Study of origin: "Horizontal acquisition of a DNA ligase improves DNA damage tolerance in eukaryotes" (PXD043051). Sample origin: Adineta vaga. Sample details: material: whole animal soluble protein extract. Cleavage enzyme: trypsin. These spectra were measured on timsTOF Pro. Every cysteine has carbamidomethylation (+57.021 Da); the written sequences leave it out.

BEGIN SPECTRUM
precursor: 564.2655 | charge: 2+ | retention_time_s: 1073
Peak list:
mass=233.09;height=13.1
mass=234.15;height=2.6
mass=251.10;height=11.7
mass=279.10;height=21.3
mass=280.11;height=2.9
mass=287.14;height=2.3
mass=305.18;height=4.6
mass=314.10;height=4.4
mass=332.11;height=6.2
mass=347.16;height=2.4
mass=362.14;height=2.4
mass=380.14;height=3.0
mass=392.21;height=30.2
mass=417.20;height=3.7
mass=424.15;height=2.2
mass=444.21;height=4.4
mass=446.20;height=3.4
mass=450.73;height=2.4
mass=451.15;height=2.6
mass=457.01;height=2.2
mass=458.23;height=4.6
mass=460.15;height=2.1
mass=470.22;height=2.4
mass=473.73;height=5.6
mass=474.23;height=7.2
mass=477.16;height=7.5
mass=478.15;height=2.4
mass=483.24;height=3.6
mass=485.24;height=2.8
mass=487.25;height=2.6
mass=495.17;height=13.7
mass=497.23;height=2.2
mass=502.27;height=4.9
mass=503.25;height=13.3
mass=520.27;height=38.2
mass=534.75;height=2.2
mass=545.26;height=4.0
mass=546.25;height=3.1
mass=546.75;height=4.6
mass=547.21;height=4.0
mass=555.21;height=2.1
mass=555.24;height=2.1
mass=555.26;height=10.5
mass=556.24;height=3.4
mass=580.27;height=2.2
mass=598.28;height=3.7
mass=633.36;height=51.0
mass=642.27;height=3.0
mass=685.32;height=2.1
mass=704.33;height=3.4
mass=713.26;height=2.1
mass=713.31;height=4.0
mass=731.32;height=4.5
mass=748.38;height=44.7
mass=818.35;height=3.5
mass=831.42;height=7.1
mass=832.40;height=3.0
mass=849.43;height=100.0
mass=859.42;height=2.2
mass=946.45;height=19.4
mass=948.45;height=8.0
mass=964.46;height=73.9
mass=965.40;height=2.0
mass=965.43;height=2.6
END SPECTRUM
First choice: YDTN(+0.98)LASQSK
Posterior probability: 99%
Close rivals: none found
Theoretical neutral mass: 1126.5142 Da
Matched intensity: 72%
Bonds covered: 6 of 9
Precursor neutral mass: 1126.516 Da
Stretches of unproven order: A6-Q8, S9-K10
Peak annotations: 234.15 -> y2, 251.10 -> a2, 279.10 -> b2, 287.14 -> ASQ internal, 314.10 -> DTN(+0.98)-H2O internal, 332.11 -> DTN(+0.98) internal, 362.14 -> b3-H2O, 380.14 -> b3, 473.73 -> y9-H2O²⁺, 477.16 -> b4-H2O, 478.15 -> b4-NH3, 495.17 -> b4, 502.27 -> y5-H2O, 503.25 -> y5-NH3, 520.27 -> y5, 555.26 -> precursor-H2O²⁺, 633.36 -> y6, 748.38 -> y7, 831.42 -> y8-H2O, 832.40 -> y8-NH3, 849.43 -> y8, 946.45 -> y9-H2O, 964.46 -> y9